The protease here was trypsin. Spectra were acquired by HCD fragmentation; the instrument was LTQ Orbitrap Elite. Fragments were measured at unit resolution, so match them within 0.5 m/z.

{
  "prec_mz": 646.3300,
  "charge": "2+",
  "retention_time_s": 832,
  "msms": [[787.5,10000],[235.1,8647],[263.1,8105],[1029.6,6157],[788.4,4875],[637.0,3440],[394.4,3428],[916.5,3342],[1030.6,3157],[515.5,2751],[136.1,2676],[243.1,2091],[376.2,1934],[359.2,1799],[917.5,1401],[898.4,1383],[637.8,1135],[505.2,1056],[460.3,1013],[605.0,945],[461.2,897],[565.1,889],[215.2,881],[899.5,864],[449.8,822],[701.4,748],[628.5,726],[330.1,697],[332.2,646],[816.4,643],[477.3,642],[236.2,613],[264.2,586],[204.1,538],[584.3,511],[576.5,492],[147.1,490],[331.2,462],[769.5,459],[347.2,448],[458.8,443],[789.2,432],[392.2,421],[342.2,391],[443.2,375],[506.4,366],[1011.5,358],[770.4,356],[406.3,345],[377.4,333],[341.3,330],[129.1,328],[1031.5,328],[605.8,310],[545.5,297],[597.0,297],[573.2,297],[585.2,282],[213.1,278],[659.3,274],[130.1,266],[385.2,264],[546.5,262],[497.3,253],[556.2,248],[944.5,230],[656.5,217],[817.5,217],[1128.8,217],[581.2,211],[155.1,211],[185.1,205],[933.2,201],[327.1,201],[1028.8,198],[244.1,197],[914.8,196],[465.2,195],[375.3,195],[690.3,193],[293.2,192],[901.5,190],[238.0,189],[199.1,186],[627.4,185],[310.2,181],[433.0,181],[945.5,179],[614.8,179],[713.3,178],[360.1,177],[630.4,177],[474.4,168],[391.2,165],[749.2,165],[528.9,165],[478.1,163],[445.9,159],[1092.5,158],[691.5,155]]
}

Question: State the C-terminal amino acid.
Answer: Lysine, written K.

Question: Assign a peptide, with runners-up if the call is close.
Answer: YVIEPNDEKGK
Reliability: 99%

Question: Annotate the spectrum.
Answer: [(787.5, "y7"), (235.1, "a2"), (263.1, "b2"), (1029.6, "y9"), (788.4, "y7 isotope"), (637.0, "p-H2O(2+)"), (394.4, "y7(2+)"), (916.5, "y8"), (1030.6, "y9 isotope"), (515.5, "y9(2+)"), (376.2, "b3"), (359.2, "b3-NH3"), (917.5, "y8 isotope"), (898.4, "y8-H2O"), (505.2, "b4"), (461.2, "y4"), (565.1, "y10(2+)"), (899.5, "y8-H2O isotope"), (449.8, "y8-H2O(2+)"), (332.2, "y3"), (477.3, "a4"), (204.1, "y2"), (584.3, "b5-H2O"), (147.1, "y1"), (458.8, "y8(2+)"), (443.2, "y4-H2O"), (1011.5, "y9-H2O"), (377.4, "b3 isotope"), (129.1, "y1-H2O"), (360.1, "b3-NH3 isotope")]

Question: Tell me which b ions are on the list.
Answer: b2, b3 and b4.

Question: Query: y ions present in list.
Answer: y1, y2, y3, y4, y7, y8, y9 and y10.